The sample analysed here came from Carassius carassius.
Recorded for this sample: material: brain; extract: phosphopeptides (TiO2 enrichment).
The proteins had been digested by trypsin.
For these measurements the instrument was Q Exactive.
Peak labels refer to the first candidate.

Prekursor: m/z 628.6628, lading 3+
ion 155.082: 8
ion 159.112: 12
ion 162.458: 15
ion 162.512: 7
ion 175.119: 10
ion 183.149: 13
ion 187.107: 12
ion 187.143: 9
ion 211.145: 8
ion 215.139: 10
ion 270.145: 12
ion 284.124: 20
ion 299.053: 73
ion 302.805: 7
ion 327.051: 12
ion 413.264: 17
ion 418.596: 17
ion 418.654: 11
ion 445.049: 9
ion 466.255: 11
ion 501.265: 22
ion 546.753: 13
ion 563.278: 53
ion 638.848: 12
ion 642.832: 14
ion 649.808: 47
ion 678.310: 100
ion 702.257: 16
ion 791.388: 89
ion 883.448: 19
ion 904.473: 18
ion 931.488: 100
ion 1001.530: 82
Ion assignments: y1 175.119; y5 563.278; y6 678.310; y7 791.388; y8 904.473; y9 1001.530; y9^2 501.265; y12^2 642.832; b2 187.107; b9 883.448; b3-18 270.145; a2 159.112; internal-PG 155.082; internal-PL-28 183.149; internal-TI-28 187.143; internal-PL 211.145; internal-TI 215.139; internal-PGE 284.124
Possible identities:
#1 SVTIQAPGEPLLDAESTR 90%
Modified residues: none
Molecular formula: C80H134N22O30
Calculated mass: 1882.9636 Da
Precursor mass error: +1.6 ppm
Intensity explained: 58%
Order not shown by the fragments: S1-V2, T3-A6, P7-E9, A14-T17